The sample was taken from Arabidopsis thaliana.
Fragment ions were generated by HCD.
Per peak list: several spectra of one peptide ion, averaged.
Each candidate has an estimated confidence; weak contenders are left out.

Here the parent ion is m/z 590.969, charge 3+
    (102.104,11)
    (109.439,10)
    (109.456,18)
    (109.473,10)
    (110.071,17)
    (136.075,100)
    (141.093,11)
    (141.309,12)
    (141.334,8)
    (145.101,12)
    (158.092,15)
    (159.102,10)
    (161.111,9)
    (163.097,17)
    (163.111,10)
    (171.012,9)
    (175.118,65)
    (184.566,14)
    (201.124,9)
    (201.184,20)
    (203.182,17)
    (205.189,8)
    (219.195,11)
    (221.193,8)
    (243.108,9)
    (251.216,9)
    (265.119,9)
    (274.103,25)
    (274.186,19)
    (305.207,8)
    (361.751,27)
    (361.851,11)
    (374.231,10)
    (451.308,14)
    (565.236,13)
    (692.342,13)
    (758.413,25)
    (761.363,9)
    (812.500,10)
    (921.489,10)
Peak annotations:
- 175.118: y1+
- 274.186: y2+
- 758.413: y7+
- 692.342: b4+
- 158.092: y1-NH3+
- 761.363: b5-H2O+
- 243.108: int(GAN)
- 274.103: int(DSA)
- 136.075: immonium Y
- 305.207: cleaved tag
Call: (+304.21)-SQGDSAYGANLEVR (90%)
Bond coverage: 4 of 13
Species: Arabidopsis thaliana
Residues the ladder does not order: S1-D4, S5-Y7, G8-E12